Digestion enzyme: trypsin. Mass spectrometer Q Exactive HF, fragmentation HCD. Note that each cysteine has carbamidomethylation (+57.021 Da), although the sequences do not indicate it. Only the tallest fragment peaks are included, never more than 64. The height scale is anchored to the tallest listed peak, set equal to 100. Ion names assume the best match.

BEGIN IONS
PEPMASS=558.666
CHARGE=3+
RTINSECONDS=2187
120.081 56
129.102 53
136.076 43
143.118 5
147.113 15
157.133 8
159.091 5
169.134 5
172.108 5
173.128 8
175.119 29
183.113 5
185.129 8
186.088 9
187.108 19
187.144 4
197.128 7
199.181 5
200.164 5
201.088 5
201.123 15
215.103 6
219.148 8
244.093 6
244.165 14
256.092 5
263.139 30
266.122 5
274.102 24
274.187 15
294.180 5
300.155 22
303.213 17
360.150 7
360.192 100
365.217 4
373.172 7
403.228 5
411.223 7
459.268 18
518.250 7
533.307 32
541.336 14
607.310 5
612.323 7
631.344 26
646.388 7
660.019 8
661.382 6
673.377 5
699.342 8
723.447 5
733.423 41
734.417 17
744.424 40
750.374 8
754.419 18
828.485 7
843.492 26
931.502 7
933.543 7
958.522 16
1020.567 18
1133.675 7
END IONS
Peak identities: 175.119 y1 | 303.213 y2 | 411.223 b4-NH3 | 533.307 y4 | 541.336 b5 | 646.388 y5 | 723.447 b7-H2O | 733.423 y6 | 828.485 b8 | 933.543 y8 | 1020.567 y9 | 1133.675 y10
Proposed sequence: KIDAIISSLSITEKR (confidence 99%)
Chemical formula: C73H132N20O24 | Calculated monoisotopic mass: 1672.9723 Da | Intensity explained: 20% | Bonds covered: 9 of 14 | Precursor neutral mass: 1672.976 Da | Order not fixed by the main ion series: K1-I5, T12-E13